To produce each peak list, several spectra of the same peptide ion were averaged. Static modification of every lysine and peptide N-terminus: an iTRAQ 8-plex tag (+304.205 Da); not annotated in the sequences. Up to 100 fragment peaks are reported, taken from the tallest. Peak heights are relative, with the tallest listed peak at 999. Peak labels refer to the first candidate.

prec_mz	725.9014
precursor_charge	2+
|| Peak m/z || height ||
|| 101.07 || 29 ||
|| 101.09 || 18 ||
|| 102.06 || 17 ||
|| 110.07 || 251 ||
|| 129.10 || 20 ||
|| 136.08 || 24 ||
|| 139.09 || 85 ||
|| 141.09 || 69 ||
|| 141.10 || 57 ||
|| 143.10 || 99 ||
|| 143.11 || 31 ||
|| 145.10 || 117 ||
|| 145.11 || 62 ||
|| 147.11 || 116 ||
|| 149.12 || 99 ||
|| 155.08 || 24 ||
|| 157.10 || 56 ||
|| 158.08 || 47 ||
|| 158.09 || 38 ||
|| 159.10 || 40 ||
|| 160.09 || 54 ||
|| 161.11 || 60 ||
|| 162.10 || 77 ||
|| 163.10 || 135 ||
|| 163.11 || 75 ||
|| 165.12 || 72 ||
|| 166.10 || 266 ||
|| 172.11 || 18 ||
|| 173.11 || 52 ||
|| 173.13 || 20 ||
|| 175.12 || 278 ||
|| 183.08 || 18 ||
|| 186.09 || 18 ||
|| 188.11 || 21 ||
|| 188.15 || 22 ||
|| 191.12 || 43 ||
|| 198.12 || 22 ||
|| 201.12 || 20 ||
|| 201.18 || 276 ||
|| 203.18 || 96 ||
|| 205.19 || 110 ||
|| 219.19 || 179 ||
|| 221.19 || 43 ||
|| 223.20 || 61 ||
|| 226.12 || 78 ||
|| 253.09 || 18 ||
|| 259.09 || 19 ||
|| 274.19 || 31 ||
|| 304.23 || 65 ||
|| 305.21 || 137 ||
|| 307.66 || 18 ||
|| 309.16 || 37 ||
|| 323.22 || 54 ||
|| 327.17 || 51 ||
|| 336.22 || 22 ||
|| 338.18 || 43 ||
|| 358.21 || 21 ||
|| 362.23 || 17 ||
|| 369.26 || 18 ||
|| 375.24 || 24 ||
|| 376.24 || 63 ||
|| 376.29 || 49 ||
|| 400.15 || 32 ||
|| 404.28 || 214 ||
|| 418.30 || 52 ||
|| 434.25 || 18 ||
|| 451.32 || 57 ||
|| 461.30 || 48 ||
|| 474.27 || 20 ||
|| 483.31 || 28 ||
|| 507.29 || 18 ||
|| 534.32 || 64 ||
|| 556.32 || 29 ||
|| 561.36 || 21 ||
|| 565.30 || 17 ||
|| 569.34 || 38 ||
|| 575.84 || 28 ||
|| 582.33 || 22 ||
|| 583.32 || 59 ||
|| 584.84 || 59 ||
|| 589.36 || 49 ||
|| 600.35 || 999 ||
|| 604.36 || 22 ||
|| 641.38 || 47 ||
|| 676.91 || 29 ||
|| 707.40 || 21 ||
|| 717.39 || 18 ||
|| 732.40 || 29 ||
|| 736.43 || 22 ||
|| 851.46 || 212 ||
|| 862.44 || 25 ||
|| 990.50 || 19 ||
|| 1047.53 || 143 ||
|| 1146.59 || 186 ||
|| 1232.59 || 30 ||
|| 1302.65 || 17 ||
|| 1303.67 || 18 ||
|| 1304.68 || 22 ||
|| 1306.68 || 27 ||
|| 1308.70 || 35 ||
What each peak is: 175.12 y1 +R, 274.19 y2 +V, 375.24 y3 +T, 600.35 y5 +PQ, 862.44 y7 +FD, 990.50 y8 +Q, 1047.53 y9 +G, 404.28 b1 +V, 461.30 b2 +G, 589.36 b3 +Q, 736.43 b4 +F, 851.46 b5 +D, 158.09 y1-NH3, 358.21 y3-NH3, 582.33 y5-H2O, 583.32 y5-NH3, 376.29 a1, 561.36 a3, 717.39 p-NH3^2, 309.16 int. PQT-H2O, 327.17 int. PQT, 101.07 immonium Q, 305.21 intact tag
Candidate: VGQFDPQTVR (99%)
Molecular formula: C57[13C]7H103N18[15N]O19; Calculated mass: 1449.7883 Da; Matched intensity: 37%; Backbone bonds with an ion: 8 of 9; Protein: N-acetylmuramoyl-L-alanine amidase AmiC (amiC, P63883); Location: 103-112; Organism: Escherichia coli

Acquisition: Sampled organism(s): Escherichia coli. Precursor fragmentation: HCD.